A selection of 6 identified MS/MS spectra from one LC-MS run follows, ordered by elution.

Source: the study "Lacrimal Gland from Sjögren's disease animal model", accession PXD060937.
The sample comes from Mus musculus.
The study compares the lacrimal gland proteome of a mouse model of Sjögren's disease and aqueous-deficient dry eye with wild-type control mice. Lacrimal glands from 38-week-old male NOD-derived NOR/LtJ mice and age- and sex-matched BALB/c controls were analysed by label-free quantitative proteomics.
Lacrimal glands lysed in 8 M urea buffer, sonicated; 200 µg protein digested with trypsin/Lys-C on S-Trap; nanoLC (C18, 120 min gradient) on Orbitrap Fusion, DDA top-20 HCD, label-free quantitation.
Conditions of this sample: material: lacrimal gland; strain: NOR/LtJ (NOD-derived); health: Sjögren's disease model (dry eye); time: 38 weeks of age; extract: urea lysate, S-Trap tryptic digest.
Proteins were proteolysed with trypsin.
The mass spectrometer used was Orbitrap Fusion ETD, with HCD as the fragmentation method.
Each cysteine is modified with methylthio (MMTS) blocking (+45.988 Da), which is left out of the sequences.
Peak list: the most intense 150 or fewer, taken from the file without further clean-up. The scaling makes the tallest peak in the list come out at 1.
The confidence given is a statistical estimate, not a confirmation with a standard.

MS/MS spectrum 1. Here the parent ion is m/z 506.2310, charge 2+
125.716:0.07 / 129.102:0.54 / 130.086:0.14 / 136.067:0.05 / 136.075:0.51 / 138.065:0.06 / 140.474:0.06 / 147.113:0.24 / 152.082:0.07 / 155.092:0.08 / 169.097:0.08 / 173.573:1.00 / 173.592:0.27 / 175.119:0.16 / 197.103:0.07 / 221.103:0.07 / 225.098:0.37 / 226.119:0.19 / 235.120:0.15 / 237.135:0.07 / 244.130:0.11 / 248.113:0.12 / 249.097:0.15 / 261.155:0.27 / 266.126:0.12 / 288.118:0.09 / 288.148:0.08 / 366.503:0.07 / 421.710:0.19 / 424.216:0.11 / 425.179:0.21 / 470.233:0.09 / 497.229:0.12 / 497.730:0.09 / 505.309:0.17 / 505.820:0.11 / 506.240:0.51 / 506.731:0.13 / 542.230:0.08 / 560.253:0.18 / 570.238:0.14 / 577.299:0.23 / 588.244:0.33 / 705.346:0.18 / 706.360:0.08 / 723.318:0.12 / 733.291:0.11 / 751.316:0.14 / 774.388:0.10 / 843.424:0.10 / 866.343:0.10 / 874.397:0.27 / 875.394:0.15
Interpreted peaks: 147.113 [y1] | 261.155 [y2] | 424.216 [y3] | 874.397 [y7] | 225.098 [b2] | 425.179 [b4] | 588.244 [b5] | 751.316 [b6] | 129.102 [y1-H2O] | 130.086 [y1-NH3] | 244.130 [y2-NH3] | 570.238 [b5-H2O] | 733.291 [b6-H2O] | 197.103 [a2] | 497.229 [parent-H2O 2+] | 288.118 [internal-SAE] | 136.075 [immonium Y] | 497.730 [parent-H2O 2+ 13C] | 875.394 [y7 13C]
Match: HSAEYYNK - near certain, 99%

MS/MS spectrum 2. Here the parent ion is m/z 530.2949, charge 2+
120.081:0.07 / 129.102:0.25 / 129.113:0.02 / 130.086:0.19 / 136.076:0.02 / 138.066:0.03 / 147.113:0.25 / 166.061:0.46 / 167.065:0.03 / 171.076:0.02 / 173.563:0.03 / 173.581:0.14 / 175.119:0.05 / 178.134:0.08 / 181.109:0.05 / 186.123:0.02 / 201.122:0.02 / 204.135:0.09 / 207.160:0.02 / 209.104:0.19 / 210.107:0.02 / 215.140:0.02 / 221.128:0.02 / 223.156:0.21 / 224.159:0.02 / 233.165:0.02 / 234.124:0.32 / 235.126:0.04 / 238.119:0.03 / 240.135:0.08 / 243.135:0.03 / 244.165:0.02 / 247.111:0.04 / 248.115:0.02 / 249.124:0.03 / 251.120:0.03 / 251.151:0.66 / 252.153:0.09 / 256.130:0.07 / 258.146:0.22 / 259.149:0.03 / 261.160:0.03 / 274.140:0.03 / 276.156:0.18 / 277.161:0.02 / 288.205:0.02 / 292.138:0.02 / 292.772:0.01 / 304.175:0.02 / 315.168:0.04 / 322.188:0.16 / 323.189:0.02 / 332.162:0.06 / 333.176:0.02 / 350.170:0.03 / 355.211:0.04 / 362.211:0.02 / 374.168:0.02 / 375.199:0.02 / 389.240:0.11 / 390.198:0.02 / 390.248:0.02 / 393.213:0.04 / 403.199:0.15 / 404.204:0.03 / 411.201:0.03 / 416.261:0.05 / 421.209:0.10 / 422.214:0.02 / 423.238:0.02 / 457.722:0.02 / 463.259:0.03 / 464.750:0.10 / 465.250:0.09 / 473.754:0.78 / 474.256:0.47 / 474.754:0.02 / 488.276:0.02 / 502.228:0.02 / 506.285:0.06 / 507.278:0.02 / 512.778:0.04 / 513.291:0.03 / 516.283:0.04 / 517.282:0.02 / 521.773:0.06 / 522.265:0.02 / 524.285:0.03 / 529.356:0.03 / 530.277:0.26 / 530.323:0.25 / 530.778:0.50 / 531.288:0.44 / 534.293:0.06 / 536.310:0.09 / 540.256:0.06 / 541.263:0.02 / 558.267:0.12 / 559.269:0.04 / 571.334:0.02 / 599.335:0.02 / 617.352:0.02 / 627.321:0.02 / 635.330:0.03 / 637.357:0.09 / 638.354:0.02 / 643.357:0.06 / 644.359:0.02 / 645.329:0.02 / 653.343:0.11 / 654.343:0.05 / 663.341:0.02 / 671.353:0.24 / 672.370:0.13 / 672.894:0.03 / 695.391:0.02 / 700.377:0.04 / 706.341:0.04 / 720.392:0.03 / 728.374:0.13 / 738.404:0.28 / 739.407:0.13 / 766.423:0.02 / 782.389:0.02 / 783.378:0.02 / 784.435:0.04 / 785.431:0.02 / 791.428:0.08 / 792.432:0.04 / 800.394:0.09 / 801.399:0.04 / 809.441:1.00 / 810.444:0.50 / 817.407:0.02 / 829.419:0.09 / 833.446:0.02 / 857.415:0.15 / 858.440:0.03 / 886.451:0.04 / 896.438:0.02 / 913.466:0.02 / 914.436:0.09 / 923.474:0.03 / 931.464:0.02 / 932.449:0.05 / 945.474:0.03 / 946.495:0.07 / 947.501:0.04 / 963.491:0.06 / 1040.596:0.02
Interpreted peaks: 147.113 [y1] | 276.156 [y2] | 389.240 [y3] | 536.310 [y4] | 637.357 [y5] | 738.404 [y6] | 809.441 [y7] | 946.495 [y8] | 473.754 [y8 2+] | 251.151 [b2] | 322.188 [b3] | 423.238 [b4] | 524.285 [b5] | 671.353 [b6] | 784.435 [b7] | 129.102 [y1-H2O] | 130.086 [y1-NH3] | 258.146 [y2-H2O] | 720.392 [y6-H2O] | 791.428 [y7-H2O] | 464.750 [y8-H2O 2+] | 304.175 [b3-H2O] | 653.343 [b6-H2O] | 766.423 [b7-H2O] | 223.156 [a2] | 643.357 [a6] | 181.109 [internal-HA-CO] | 209.104 [internal-HA] | 215.140 [internal-IE-CO] | 221.128 [internal-TF-CO] | 233.165 [internal-FI-CO] | 243.135 [internal-IE] | 249.124 [internal-TF] | 256.130 [internal-ATT-H2O] | 261.160 [internal-FI] | 274.140 [internal-ATT] | 332.162 [internal-TTF-H2O] | 350.170 [internal-TTF] | 362.211 [internal-TFI] | 411.201 [internal-HATT] | 421.209 [internal-ATTF] | 463.259 [internal-TTFI] | 120.081 [immonium F] | 210.107 [internal-HA 13C] | 224.159 [a2 13C] | 252.153 [b2 13C] | 259.149 [y2-H2O 13C] | 277.161 [y2 13C] | 323.189 [b3 13C] | 422.214 [internal-ATTF 13C] | 465.250 [y8-H2O 2+ 13C] | 474.256 [y8 2+ 13C] | 474.754 [y8 2+ 13C2] | 644.359 [a6 13C] | 654.343 [b6-H2O 13C] | 739.407 [y6 13C] | 785.431 [b7 13C] | 792.432 [y7-H2O 13C] | 810.444 [y7 13C] | 947.501 [y8 13C]
Match: IHATTFIEK - near certain, 99%

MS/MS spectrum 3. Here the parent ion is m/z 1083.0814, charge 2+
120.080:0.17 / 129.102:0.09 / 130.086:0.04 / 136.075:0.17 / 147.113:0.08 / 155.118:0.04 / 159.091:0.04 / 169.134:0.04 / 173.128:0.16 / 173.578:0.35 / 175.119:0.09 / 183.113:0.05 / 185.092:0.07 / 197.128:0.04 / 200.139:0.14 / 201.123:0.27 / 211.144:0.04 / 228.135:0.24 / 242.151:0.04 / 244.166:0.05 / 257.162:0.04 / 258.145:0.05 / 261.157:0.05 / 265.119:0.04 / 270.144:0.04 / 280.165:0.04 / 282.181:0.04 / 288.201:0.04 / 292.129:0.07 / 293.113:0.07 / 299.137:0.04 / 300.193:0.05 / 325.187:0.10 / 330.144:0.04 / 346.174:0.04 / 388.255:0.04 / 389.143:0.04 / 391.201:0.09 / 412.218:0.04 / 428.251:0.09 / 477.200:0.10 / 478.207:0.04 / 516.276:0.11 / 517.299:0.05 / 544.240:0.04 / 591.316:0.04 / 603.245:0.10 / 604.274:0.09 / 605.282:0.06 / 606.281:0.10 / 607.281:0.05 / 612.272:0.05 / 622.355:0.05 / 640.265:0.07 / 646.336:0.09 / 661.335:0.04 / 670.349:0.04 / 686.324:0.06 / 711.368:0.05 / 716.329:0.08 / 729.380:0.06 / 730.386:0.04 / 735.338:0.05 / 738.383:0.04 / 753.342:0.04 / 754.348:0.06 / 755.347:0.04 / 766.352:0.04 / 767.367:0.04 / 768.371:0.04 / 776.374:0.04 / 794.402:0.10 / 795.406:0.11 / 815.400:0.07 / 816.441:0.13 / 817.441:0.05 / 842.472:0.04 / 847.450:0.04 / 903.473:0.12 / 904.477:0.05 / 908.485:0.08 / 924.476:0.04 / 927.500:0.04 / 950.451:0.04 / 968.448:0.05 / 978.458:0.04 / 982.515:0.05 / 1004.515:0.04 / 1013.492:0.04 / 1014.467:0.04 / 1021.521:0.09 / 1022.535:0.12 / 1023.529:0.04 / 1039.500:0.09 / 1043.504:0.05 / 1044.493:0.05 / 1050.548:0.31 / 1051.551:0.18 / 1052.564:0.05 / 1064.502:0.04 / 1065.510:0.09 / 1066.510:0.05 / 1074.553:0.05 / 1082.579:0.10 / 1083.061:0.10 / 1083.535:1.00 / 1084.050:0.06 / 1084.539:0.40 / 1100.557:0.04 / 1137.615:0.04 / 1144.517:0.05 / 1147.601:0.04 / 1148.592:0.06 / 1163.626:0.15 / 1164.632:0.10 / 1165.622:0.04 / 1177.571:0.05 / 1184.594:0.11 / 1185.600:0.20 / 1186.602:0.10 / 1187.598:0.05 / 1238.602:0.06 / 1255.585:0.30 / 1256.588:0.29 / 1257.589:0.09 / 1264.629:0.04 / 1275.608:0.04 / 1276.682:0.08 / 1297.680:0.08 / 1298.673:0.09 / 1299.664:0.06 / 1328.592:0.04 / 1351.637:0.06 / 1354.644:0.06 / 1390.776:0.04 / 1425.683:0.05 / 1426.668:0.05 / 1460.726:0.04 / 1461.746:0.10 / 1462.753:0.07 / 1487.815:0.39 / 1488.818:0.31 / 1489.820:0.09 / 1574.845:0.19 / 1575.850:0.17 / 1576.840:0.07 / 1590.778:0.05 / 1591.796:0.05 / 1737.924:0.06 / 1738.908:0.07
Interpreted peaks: 147.113 [y1] | 388.255 [y3] | 517.299 [y4] | 646.336 [y5] | 816.441 [y7] | 903.473 [y8] | 1050.548 [y9] | 1163.626 [y10] | 1390.776 [y12] | 1487.815 [y13] | 1574.845 [y14] | 1737.924 [y15] | 201.123 [b2] | 300.193 [b3] | 428.251 [b4] | 591.316 [b5] | 129.102 [y1-H2O] | 130.086 [y1-NH3] | 257.162 [y2-H2O] | 258.145 [y2-NH3] | 924.476 [y16-H2O 2+] | 183.113 [b2-H2O] | 282.181 [b3-H2O] | 173.128 [a2] | 1074.553 [parent-NH3 2+] | 292.129 [internal-FSG] | 299.137 [internal-SPN] | 325.187 [internal-PNL] | 391.201 [internal-VQY] | 412.218 [internal-SPNL] | 120.080 [immonium F] | 136.075 [immonium Y] | 817.441 [y7 13C] | 904.477 [y8 13C] | 1051.551 [y9 13C] | 1164.632 [y10 13C] | 1488.818 [y13 13C] | 1489.820 [y13 13C2] | 1575.850 [y14 13C] | 1576.840 [y14 13C2]
Match: TVVQYSPNLIFSGIEEIQK - near certain, 99%

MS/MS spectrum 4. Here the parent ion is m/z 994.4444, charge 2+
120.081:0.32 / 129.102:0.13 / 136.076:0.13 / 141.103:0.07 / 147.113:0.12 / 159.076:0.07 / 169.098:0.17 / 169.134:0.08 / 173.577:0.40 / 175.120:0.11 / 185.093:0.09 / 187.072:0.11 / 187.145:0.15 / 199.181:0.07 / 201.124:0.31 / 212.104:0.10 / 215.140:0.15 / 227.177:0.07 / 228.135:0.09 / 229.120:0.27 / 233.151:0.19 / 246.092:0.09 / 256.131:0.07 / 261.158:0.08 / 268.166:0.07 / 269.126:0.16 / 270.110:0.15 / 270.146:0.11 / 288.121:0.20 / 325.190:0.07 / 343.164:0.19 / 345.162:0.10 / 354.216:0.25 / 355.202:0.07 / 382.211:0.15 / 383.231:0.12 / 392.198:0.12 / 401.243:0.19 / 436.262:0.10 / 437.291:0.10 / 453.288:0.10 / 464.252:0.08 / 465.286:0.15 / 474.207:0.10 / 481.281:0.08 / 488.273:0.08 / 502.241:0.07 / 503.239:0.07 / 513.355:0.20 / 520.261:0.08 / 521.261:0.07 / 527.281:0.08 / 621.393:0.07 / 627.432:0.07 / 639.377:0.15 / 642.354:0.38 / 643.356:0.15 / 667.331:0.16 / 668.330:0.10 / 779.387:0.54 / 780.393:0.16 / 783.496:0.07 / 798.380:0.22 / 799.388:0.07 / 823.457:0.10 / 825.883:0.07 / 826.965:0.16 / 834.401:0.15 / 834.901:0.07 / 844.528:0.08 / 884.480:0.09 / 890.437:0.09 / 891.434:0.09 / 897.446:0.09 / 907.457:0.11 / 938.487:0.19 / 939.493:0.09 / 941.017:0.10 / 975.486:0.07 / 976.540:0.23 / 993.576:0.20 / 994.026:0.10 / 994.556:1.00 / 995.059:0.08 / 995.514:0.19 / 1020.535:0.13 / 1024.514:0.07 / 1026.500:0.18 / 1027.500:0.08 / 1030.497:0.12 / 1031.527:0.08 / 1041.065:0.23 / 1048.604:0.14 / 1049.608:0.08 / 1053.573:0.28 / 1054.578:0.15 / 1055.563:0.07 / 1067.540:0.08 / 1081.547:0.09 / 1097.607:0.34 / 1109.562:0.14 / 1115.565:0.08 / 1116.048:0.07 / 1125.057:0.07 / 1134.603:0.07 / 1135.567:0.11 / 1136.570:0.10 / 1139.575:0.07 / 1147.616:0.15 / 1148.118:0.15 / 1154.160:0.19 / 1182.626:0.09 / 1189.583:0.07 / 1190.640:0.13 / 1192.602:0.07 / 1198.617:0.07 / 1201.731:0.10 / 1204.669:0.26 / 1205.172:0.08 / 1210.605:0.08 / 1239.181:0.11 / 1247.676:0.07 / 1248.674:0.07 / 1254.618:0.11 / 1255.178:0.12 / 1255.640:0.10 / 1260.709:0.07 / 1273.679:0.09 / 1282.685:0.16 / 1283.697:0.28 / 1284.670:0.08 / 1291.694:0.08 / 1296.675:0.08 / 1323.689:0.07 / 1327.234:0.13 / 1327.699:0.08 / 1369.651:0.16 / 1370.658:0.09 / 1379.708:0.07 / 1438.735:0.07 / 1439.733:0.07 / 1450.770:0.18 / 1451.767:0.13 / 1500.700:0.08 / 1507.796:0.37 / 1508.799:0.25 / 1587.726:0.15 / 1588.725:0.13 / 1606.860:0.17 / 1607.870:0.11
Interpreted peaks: 147.113 [y1] | 261.158 [y2] | 392.198 [y3] | 520.261 [y4] | 667.331 [y5] | 798.380 [y6] | 897.446 [y7] | 1026.500 [y8] | 1139.575 [y9] | 1254.618 [y10] | 1369.651 [y11] | 1587.726 [y13] | 187.072 [b2] | 288.121 [b3] | 129.102 [y1-H2O] | 503.239 [y4-NH3] | 270.110 [b3-H2O] | 159.076 [a2] | 120.081 [immonium F] | 668.330 [y5 13C] | 799.388 [y6 13C] | 1027.500 [y8 13C] | 1370.658 [y11 13C] | 1588.725 [y13 13C]
Match: GETISMDDIEVMFQMNK - very likely, 90%

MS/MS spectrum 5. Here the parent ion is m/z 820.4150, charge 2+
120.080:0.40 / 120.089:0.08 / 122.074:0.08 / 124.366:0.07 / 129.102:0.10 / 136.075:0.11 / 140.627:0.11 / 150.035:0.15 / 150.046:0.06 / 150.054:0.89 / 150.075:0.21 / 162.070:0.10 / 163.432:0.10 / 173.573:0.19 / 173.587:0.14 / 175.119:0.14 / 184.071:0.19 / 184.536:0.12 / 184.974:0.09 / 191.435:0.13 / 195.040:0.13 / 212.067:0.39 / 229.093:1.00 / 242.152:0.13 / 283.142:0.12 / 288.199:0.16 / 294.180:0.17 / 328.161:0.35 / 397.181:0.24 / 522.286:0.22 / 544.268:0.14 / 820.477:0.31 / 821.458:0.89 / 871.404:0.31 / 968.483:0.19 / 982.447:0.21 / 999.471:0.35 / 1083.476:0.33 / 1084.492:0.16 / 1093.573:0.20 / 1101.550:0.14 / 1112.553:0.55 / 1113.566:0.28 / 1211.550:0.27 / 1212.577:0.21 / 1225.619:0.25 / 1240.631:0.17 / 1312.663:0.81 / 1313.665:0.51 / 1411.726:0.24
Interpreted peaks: 294.180 [y2] | 522.286 [y4] | 871.404 [y7] | 999.471 [y8] | 1112.553 [y9] | 1225.619 [y10] | 1312.663 [y11] | 1411.726 [y12] | 229.093 [b2] | 328.161 [b3] | 129.102 [y1-H2O] | 982.447 [y8-NH3] | 212.067 [b2-NH3] | 397.181 [b4-H2O] | 120.080 [immonium F] | 1113.566 [y9 13C] | 1313.665 [y11 13C]
Match: NNVSLLQSCIDLFK - near certain, 99%

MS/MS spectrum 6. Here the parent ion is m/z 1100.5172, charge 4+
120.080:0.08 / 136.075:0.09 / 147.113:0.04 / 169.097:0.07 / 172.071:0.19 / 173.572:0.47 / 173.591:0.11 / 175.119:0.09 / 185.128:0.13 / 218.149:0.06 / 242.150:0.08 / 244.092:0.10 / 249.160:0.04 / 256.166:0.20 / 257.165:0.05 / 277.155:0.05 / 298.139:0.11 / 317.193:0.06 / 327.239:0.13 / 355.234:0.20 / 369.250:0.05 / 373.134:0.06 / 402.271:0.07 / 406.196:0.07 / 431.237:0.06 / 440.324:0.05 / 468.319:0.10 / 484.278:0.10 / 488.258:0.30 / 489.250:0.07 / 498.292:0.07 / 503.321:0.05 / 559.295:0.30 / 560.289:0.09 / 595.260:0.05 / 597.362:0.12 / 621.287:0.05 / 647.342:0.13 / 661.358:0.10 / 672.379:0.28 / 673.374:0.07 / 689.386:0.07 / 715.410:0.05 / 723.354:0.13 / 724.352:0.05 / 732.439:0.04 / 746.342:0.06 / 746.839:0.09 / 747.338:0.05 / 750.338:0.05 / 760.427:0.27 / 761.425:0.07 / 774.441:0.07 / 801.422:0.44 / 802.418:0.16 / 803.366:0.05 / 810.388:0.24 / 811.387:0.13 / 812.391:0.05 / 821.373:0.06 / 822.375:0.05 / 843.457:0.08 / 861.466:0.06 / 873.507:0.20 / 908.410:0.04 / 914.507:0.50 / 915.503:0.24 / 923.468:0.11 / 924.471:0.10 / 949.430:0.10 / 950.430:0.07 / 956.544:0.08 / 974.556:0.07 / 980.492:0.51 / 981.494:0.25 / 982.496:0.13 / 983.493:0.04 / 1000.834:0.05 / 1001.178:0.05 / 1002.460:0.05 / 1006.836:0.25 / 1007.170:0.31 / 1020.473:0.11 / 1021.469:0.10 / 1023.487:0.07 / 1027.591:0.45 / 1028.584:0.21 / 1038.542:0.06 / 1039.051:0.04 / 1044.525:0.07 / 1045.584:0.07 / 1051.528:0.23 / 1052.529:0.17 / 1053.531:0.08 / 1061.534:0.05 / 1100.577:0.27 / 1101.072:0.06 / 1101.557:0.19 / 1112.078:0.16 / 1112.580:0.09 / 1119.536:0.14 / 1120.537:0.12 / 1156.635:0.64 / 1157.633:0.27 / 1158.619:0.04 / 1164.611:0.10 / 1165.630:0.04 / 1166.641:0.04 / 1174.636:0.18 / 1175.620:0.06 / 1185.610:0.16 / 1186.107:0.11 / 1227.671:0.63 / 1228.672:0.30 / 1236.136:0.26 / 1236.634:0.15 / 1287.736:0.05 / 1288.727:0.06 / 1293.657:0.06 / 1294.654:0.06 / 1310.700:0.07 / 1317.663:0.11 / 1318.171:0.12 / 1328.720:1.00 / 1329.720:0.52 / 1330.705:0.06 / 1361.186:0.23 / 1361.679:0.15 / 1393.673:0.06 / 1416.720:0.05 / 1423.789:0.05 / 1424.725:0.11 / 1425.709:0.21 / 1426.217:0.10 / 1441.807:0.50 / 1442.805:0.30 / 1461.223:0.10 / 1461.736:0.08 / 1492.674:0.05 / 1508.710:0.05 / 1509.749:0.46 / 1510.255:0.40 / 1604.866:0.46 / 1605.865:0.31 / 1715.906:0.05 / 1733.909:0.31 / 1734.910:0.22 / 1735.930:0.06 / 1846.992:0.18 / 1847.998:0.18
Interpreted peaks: 147.113 [y1] | 218.149 [y2] | 402.271 [y4] | 503.321 [y5] | 723.354 [y7] | 810.388 [y8] | 923.468 [y9] | 980.492 [y10] | 1051.528 [y11] | 1164.611 [y12] | 1293.657 [y13] | 647.342 [y13 2+] | 277.155 [b2] | 621.287 [b5] | 750.338 [b6] | 821.373 [b7] | 949.430 [b8] | 1020.473 [b9] | 1119.536 [b10] | 803.366 [b7-H2O] | 1002.460 [b9-H2O] | 249.160 [a2] | 120.080 [immonium F] | 136.075 [immonium Y] | 724.352 [y7 13C] | 811.387 [y8 13C] | 812.391 [y8 13C2] | 822.375 [b7 13C] | 924.471 [y9 13C] | 950.430 [b8 13C] | 981.494 [y10 13C] | 982.496 [y10 13C2] | 983.493 [y10 13C3] | 1021.469 [b9 13C] | 1052.529 [y11 13C] | 1053.531 [y11 13C2] | 1120.537 [b10 13C] | 1294.654 [y13 13C]
Match: YLSQEEAQAVDQELFNEYQFSVDQLMELAGLSCATAIAK - very likely, 90%